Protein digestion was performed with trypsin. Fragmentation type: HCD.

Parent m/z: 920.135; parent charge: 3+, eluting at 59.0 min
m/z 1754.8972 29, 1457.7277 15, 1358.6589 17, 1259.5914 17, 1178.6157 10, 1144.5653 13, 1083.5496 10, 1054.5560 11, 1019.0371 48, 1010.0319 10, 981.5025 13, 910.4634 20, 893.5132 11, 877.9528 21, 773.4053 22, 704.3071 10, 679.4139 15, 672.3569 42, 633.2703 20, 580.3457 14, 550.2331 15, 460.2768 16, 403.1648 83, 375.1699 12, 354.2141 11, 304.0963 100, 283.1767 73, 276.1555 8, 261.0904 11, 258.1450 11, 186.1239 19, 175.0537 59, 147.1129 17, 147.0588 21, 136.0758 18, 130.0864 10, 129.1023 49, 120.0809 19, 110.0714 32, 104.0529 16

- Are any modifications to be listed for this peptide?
  Yes. To be listed: carbamylation on the N-terminus.

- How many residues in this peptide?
  It contains 25 residues.

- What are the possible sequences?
  1. [Carbamyl]-MEVFTAPGKPTVVVDYAHTPDALEK, probability 90%

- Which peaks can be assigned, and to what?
  304.0963: b2; 403.1648: b3; 283.1767: PGK internal; 175.0537: b1; 129.1023: y1-H2O; 1019.0371: y19 2+; 672.3569: y6; 110.0714: H immonium; 1754.8972: y16; 773.4053: y7; 147.0588: a1; 877.9528: y16 2+; 633.2703: b5-H2O; 910.4634: y8; 186.1239: GK internal; 120.0809: F immonium; 136.0758: Y immonium; 147.1129: y1; 1358.6589: y12; 1259.5914: y11; 104.0529: M immonium; 460.2768: y4; 550.2331: b4; 1457.7277: y13; 580.3457: PGKPTV internal; 1144.5653: y10; 981.5025: y9; 375.1699: a3; 1054.5560: y20 2+; 354.2141: APGK internal; 258.1450: y2-H2O; 704.3071: b6-H2O; 1178.6157: y22 2+; 1010.0319: y19-H2O 2+; 130.0864: y1-NH3; 276.1555: y2